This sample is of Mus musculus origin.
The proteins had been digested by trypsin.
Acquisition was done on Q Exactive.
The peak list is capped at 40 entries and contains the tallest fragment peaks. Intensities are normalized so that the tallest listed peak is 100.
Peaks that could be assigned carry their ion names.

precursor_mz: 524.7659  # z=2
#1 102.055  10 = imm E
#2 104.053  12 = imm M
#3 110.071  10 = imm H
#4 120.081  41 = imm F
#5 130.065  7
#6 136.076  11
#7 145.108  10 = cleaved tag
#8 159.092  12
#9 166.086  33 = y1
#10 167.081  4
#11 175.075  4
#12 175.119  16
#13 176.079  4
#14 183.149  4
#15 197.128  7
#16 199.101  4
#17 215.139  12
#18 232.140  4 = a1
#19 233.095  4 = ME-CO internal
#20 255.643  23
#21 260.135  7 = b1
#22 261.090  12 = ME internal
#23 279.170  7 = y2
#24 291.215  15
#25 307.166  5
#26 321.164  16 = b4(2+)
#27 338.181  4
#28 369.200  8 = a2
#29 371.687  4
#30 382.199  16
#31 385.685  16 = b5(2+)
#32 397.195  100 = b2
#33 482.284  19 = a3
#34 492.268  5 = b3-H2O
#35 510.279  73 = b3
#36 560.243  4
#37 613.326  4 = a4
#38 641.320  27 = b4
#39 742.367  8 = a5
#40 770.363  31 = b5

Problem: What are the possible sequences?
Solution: [iTRAQ4plex]-DHIMEIF
Est. probability: 98%
Not ruled out: none

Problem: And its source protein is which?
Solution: RNA-binding protein with serine-rich domain 1 (Rnps1, Q99M28), residues 175 to 181.

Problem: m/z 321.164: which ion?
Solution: Identity of m/z 321.164: b4(2+) - the first 4 residues (DHIM), charge 2+.